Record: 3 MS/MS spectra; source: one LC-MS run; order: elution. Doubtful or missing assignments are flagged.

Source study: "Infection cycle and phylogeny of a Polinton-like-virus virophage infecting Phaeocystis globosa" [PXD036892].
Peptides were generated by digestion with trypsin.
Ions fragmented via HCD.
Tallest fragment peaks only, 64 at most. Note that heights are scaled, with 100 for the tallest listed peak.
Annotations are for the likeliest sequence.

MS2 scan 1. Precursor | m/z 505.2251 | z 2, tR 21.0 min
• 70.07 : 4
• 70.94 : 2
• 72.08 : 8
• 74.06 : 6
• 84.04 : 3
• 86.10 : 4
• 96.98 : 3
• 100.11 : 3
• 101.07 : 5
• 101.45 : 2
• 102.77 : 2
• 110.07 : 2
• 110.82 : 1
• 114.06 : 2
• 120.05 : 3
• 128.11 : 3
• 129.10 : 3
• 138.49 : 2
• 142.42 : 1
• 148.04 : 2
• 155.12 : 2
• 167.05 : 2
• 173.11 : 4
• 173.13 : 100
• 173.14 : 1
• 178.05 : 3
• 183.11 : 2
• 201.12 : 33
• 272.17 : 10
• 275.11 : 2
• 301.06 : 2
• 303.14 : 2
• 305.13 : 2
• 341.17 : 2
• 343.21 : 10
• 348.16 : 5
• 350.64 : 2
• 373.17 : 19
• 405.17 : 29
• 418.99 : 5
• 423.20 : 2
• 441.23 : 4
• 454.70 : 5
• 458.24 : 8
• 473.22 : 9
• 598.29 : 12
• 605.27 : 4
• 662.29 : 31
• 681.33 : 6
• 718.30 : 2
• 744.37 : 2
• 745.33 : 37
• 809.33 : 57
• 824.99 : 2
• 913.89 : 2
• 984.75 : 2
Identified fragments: 272.17 y2 +PR | 343.21 y3 +A | 458.24 y4 +D | 605.27 y5 +M(ox) | 303.14 y5 2+ | 662.29 y6 +G | 809.33 y7 +M(ox) | 405.17 y7 2+ | 454.70 y8 2+ +V | 201.12 b2 +TV | 348.16 b3 +M(ox) | 598.29 y6-CH4SO | 745.33 y7-CH4SO | 373.17 y7-CH4SO 2+ | 183.11 b2-H2O | 74.06 a1 | 173.13 a2 | 473.22 p-CH4SO 2+ | 70.07 imm. P | 72.08 imm. V
Plausible peptides:
- TVM(ox)GM(ox)DAPR, probability 99%
Error: -1.2 ppm | Bonds covered: 7 of 8 | Source protein: GS catalytic domain-containing protein (PANT1444_LOCUS18548, A0A7S0NDI9)

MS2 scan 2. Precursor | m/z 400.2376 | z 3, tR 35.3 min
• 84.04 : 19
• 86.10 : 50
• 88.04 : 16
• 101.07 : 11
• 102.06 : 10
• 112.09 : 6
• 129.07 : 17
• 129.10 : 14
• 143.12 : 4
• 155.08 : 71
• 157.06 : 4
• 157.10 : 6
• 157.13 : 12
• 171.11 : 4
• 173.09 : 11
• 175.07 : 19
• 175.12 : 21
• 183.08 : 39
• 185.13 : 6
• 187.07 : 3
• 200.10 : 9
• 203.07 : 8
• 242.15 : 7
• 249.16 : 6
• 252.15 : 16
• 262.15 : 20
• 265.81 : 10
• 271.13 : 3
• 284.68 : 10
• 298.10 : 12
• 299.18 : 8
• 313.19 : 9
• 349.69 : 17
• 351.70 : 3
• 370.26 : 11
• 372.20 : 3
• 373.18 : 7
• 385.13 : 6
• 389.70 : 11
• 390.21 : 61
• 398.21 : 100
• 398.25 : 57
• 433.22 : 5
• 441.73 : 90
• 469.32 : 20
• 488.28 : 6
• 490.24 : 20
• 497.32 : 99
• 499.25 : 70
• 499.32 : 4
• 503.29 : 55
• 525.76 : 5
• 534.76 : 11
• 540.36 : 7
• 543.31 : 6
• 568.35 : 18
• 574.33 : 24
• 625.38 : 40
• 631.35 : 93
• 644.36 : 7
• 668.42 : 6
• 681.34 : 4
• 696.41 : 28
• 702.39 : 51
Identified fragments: 175.12 y1 +R | 503.29 y4 +KAE | 252.15 y4 2+ | 574.33 y5 +A | 631.35 y6 +G | 171.11 b2 +VA | 568.35 b5 +RQL | 284.68 b5 2+ | 625.38 b6 +G | 313.19 b6 2+ | 696.41 b7 +A | 143.12 a2 | 540.36 a5 | 668.42 a7 | 242.15 int(LGA) | 398.25 int(RQL) | 84.04 imm. E-H2O | 86.10 imm. L/I | 101.07 imm. Q | 102.06 imm. E | 112.09 imm. R-NH3
Plausible peptides:
- VARQLGAKAER, probability 70%

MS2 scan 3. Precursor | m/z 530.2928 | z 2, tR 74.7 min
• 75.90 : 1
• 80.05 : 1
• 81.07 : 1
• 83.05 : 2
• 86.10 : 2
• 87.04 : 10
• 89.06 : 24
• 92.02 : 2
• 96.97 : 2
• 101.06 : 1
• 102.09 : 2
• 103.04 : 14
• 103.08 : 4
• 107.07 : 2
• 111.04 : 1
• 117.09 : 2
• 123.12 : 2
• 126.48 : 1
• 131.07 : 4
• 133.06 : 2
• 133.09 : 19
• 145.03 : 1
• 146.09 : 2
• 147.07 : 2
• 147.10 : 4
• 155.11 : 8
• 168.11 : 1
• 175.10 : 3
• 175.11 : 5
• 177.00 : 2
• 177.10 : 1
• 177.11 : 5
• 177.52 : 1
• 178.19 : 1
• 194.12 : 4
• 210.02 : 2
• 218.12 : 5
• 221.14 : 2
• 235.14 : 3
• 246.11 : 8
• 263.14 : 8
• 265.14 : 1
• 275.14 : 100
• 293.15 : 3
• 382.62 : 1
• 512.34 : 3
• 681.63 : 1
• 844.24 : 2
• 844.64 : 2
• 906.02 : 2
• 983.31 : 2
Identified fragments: no ion series assigned
Plausible peptides: none found